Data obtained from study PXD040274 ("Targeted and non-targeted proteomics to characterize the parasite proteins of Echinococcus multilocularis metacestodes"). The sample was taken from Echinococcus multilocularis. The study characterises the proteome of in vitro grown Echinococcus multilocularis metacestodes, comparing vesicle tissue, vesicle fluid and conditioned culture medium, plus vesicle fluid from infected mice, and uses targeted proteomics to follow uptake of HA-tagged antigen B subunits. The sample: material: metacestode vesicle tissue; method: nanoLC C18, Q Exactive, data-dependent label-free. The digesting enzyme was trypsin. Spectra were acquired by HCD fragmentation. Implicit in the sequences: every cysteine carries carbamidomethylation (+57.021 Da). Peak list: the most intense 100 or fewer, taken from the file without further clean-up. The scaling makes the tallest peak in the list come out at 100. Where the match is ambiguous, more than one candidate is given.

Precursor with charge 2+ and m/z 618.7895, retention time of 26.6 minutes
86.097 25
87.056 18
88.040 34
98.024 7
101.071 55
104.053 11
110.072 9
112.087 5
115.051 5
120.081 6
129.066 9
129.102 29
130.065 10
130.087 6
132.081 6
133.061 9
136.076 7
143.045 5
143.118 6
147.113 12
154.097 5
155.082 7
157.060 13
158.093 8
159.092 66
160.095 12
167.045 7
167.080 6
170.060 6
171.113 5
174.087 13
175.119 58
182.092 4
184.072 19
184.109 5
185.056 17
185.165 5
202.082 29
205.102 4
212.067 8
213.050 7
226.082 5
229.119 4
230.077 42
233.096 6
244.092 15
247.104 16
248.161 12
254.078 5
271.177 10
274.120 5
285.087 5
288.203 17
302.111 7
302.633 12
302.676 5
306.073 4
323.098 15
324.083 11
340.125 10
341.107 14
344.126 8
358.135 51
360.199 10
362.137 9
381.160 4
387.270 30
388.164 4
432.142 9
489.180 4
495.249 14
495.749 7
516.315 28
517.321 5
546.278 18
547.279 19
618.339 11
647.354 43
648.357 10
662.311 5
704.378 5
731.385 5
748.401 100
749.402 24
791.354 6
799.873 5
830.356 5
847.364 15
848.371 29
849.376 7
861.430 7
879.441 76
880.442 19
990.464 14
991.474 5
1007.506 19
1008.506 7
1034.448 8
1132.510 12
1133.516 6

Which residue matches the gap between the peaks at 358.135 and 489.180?
That is a gap of 131.045, so it matches methionine (M) (residue mass 131.040).

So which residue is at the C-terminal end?
R, arginine.

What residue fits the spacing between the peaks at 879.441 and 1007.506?
The spacing of 128.065 matches glutamine (Q), whose residue mass is 128.059.

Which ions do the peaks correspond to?
m/z 175.12: y1
m/z 288.20: y2
m/z 387.27: y3
m/z 516.32: y4
m/z 647.35: y5
m/z 748.40: y6
m/z 879.44: y7
m/z 1007.51: y8
m/z 230.08: b2
m/z 358.14: b3
m/z 489.18: b4
m/z 158.09: y1-NH3
m/z 271.18: y2-NH3
m/z 861.43: y7-H2O
m/z 495.25: y8-H2O^2
m/z 212.07: b2-H2O
m/z 213.05: b2-NH3
m/z 340.13: b3-H2O
m/z 341.11: b3-NH3
m/z 87.06: a1
m/z 202.08: a2
m/z 205.10: int(MT-CO)
m/z 229.12: int(EV)
m/z 233.10: int(MT)
m/z 244.09: int(DQ)
m/z 344.13: int(TME-H2O)
m/z 362.14: int(TME)
m/z 86.10: imm L/I
m/z 88.04: imm D
m/z 101.07: imm Q
m/z 104.05: imm M
m/z 112.09: imm R-NH3
m/z 495.75: y8-H2O^2 M+1
m/z 517.32: y4 M+1
m/z 648.36: y5 M+1
m/z 749.40: y6 M+1
m/z 880.44: y7 M+1
m/z 1008.51: y8 M+1

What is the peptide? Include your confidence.
1. NDQMTMEVIR: confident
Likely interfering peptide: NSWGEDWGQR (2+), giving y3 360.20, b3 388.16, y4 546.28, y7 847.36